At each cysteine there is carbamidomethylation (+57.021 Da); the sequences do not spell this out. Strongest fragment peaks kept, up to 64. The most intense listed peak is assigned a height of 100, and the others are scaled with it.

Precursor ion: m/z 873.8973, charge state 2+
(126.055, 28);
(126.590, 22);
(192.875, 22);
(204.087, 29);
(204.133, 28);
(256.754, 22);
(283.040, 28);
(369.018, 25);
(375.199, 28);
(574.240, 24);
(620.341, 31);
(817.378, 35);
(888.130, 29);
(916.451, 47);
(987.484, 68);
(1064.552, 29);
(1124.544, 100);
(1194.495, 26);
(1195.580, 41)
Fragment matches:
y3	375.199
y7	817.378
y8	916.451
y9	987.484
y10	1124.544
y11	1195.580
Likeliest peptide: MEQYAHAVENAQEAR
Match confidence: high
Modified residues: none
Error: +0.5 ppm
Backbone bonds with an ion: 6 of 14
From protein: Non-muscle caldesmon-like (lsp1a, A0A671U8L8)
Position in protein: 410-424

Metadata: The sample comes from Sparus aurata. The sample: material: liver; trial: overcrowding; time: 54 days. Cleavage enzyme: trypsin. What were the spectra measured on? Q Exactive.